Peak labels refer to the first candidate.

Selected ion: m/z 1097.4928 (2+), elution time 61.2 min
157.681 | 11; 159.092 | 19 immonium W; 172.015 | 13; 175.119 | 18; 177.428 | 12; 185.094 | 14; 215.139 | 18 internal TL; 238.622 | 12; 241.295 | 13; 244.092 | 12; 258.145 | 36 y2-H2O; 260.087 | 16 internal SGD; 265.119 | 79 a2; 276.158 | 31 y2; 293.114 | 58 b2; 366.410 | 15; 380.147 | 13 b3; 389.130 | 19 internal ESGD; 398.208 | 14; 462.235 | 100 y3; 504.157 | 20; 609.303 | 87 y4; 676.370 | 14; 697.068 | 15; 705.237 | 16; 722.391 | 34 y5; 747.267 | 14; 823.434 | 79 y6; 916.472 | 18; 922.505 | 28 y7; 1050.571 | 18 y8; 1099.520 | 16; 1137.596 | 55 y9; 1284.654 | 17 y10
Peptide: YESGDEDNFSQVTLFWEK
ID confidence: fairly high, 90%
Modified residues: none; Precursor error: +7.8 ppm; Intensity explained: 74%; Backbone bonds with an ion: 11 of 17; Observed mass: 2192.971 Da; Stretches of unproven order: Y1-E2, G4-N8, E17-K18

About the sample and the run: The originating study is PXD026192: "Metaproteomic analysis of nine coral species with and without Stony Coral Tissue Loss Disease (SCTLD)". The sample: organism: Pseudodiploria clivosa; material: coral nubbin (tissue with skeleton). Proteolysis: trypsin. The spectra were recorded on Orbitrap Fusion Lumos.